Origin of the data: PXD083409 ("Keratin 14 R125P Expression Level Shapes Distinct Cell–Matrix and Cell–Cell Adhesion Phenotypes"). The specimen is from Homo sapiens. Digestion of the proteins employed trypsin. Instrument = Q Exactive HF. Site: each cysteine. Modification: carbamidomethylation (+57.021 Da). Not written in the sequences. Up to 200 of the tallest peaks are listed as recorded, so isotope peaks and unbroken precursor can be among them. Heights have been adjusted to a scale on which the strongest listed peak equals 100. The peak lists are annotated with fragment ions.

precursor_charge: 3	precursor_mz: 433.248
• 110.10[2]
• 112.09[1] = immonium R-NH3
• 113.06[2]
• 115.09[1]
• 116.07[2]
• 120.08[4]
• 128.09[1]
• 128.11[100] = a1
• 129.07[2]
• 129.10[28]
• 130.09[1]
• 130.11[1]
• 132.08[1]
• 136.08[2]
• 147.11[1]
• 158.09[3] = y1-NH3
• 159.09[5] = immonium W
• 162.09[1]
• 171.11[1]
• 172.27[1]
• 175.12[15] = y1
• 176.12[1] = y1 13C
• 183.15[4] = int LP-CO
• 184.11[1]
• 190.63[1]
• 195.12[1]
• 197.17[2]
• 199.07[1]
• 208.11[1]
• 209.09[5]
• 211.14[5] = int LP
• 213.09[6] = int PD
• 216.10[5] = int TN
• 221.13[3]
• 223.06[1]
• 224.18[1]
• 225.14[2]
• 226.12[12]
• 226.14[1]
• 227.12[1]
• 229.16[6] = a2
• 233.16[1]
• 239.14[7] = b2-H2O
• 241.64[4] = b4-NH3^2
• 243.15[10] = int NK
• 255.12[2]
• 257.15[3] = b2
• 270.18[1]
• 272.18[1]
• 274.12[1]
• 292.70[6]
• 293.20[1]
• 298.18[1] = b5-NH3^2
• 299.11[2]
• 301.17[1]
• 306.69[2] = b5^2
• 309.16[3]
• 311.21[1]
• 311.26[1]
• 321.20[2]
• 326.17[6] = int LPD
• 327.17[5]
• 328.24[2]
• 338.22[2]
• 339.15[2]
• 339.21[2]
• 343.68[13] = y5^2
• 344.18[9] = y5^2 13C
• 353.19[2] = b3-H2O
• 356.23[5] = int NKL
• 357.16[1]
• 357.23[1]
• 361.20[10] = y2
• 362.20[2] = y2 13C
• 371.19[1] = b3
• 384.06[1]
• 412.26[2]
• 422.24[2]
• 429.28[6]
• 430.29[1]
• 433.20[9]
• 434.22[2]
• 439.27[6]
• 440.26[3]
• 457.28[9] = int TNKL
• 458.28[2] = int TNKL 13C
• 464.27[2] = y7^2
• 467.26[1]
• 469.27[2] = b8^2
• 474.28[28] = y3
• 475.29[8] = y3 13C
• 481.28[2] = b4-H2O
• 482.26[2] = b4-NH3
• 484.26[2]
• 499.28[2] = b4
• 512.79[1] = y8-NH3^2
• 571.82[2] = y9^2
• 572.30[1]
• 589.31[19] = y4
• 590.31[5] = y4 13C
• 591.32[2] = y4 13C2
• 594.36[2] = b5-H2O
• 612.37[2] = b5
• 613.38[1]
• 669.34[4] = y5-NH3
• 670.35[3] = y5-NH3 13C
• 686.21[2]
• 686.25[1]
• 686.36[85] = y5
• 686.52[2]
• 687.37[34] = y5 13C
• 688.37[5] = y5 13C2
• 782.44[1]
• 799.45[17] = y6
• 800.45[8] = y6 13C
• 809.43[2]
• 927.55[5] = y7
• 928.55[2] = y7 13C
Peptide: [Acetyl]-LTNKLPDLWR [probable]
PTMs: acetylation on the N-terminus
Molecular formula: C60H96N16O16
Calculated monoisotopic mass: 1296.7190 Da
Explained intensity: 73%
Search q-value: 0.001
Source protein: Laminin subunit alpha-3 (LAMA3, Q16787)
Residues: 2342-2351
Organism: Homo sapiens
Order taken from the database: none